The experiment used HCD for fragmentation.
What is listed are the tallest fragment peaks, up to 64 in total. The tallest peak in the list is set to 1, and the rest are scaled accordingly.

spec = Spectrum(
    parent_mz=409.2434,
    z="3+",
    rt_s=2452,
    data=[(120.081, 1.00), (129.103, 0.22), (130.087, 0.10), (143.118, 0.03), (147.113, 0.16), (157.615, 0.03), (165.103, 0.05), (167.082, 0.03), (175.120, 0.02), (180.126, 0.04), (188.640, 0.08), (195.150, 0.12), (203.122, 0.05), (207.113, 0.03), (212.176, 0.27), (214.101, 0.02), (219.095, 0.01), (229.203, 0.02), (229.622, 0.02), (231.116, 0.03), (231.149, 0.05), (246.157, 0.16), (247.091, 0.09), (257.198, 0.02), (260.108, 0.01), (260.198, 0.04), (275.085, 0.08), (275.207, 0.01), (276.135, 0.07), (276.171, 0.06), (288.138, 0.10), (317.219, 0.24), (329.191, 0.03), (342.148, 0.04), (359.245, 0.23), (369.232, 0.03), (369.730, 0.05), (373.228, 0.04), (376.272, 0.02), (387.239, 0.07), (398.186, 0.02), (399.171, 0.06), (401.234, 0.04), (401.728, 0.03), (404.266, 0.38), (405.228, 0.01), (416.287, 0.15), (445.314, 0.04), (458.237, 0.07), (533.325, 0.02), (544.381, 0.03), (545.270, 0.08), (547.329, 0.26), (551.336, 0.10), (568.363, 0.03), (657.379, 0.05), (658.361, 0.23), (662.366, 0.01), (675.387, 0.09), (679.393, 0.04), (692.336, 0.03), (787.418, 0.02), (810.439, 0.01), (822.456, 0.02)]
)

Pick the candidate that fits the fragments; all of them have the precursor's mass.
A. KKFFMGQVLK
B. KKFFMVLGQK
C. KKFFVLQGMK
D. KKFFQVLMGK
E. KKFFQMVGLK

E, namely KKFFQMVGLK. Series b and y, matched ions: 9 for A, 8 for B, 8 for C, 10 for D and 14 for E.

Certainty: near certain
Fragment annotation:
ion	m/z
imm F	120.08
b2 2+	129.10
y1-NH3	130.09
y1	147.11
int. MV-CO	203.12
a2	229.20
int. MV	231.12
b2	257.20
int. QM	260.11
y2	260.20
int. FQ	276.14
b4 2+	276.17
int. MVG	288.14
y3	317.22
a3	376.27
b3-NH3	387.24
b3	404.27
y4	416.29
b4-H2O	533.33
y5	547.33
b4	551.34
y6-NH3	658.36
b5-NH3	662.37
y6	675.39
b5	679.39
b6	810.44
y7	822.46